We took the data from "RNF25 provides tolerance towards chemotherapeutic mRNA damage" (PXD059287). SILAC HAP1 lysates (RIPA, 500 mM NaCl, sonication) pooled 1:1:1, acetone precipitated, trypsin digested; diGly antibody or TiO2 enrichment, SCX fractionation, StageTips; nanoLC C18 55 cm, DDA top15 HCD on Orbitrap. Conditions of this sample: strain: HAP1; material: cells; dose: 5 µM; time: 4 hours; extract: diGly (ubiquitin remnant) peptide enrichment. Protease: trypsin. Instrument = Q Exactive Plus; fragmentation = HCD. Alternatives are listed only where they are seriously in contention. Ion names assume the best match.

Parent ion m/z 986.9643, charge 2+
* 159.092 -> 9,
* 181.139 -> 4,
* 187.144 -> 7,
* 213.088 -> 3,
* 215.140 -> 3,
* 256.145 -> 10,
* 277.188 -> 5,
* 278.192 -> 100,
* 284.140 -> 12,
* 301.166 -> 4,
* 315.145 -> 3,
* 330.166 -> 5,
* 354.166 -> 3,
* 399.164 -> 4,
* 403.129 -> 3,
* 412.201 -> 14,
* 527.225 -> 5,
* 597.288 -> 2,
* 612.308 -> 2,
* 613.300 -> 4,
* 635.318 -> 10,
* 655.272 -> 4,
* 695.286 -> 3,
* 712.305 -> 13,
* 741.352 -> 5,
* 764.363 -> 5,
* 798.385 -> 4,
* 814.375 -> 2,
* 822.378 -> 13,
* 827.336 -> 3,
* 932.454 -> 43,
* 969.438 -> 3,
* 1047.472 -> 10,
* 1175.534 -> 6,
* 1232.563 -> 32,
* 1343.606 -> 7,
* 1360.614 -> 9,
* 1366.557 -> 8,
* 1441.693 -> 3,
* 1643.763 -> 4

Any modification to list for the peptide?
Yes, it carries a heavy SILAC label on R18.

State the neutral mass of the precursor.
1971.914 Da = 2 × (m/z − 1.00728).

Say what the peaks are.
ion	m/z
y2	278.192
y9	932.454
y12	1232.563
internal PWQ	412.201
y15 2+	822.378
internal PWQGQD	712.305
internal PW	284.140
y10	1047.472
internal PW-CO	256.145
y6	635.318
imm. W	159.092
y13	1360.614
a2	187.144
y13-NH3	1343.606
y11	1175.534
b3	330.166
y7	764.363
internal DPWQ	527.225
b6	741.352
internal DPW	399.164
b5	613.300
y1	181.139
y15	1643.763
b7	798.385
internal WQ	315.145
internal DP	213.088
b2	215.140

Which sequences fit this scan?
TLDPWQGQDPAEGGQDPR[Label:13C(6)] (99%)

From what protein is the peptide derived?
PAS domain-containing serine/threonine-protein kinase (PASK, Q96RG2), residues 421 to 438.

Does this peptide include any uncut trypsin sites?
No missed sites.

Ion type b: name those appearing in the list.
b2, b3, b5, b6 and b7.